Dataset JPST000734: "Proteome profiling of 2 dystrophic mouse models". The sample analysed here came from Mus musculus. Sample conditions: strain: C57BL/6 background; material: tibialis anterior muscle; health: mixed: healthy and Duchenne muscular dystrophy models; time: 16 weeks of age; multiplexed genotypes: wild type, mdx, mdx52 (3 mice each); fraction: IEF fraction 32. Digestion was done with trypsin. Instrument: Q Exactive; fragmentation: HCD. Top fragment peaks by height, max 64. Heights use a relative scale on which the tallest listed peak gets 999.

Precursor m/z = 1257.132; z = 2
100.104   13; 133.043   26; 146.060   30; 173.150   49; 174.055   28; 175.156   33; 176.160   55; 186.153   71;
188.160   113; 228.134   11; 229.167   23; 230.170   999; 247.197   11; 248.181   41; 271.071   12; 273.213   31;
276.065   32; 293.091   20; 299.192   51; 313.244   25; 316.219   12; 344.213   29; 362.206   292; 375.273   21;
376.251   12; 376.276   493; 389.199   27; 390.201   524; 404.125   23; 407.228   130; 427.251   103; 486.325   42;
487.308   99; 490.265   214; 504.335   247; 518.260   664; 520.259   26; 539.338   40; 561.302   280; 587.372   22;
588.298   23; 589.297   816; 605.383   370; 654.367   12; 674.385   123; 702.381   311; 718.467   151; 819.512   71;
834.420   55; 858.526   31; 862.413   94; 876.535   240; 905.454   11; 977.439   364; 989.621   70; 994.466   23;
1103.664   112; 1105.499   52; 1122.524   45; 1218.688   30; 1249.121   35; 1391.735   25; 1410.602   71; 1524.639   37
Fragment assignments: 133.04 = immonium C(cam), 228.13 = NL internal, 230.17 = tag ion, 276.07 = C[+57.0215]D internal, 362.21 = a1, 376.28 = y1, 390.20 = b1, 404.13 = C[+57.0215]DQ internal, 486.33 = y2-H2O, 487.31 = y2-NH3, 490.27 = a2, 504.34 = y2, 518.26 = b2, 561.30 = a3, 587.37 = y3-H2O, 589.30 = b3, 605.38 = y3, 674.39 = a4, 702.38 = b4, 718.47 = y4, 819.51 = y5, 834.42 = a5, 858.53 = y6-H2O, 862.41 = b5, 876.54 = y6, 977.44 = b6, 989.62 = y7, 1103.66 = y8, 1105.50 = b7, 1218.69 = y9, 1391.74 = y10-NH3, 1410.60 = b9, 1524.64 = b10
Putative IDs:
1. [+229.1629]-C[+57.0215]QAIC[+57.0215]DQW[+3.9949]DNLGTLTQK[+229.1629] | strong, 90%
Formula: C100[13C]8H175N27[15N]2O35S2; Explained intensity: 86%; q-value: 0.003; Protein match: Alpha-actinin-3 (Actn3, O88990); Location: 489-505; Taxon: Mus musculus; Order taken from the database: none